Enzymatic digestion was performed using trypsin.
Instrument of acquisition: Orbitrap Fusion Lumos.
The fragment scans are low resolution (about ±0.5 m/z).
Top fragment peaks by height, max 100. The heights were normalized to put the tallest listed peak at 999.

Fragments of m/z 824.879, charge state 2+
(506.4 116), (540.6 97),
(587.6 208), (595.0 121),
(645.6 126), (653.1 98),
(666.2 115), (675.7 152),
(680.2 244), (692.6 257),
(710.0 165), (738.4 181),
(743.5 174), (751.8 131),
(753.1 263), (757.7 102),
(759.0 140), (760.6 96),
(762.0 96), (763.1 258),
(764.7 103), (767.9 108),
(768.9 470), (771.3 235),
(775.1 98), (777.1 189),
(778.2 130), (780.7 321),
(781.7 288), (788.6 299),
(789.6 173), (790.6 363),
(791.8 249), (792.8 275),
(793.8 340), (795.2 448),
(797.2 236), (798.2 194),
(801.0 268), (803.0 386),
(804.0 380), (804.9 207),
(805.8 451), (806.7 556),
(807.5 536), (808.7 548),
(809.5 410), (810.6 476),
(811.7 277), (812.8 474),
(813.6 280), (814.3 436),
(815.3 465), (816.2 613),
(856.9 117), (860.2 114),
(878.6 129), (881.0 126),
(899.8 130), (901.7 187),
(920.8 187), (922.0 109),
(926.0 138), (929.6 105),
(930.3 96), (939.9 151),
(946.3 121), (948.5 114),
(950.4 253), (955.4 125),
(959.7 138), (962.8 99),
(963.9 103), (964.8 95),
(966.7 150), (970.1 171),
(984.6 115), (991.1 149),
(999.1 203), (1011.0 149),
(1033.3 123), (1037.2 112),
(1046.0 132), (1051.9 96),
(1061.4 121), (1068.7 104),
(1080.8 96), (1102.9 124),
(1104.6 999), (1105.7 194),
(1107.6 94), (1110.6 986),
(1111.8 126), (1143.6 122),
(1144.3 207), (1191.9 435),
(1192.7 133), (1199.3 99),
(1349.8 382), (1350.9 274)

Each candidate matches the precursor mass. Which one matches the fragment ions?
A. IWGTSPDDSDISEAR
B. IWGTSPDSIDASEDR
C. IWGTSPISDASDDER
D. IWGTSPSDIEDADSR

IWGTSPDSIDASEDR, labeled B. For the b and y ions, the match counts are 8 for A, 10 for B, 7 for C and 8 for D.

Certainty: 0.95
Peak annotations: 506.4 [y4], 692.6 [y6], 757.7 [b7], 805.8 [y7], 816.2 [precursor-H2O++], 1104.6 [y10], 1105.7 [y10 isotope], 1143.6 [b11], 1191.9 [y11], 1192.7 [y11 isotope], 1349.8 [y13], 1350.9 [y13 isotope]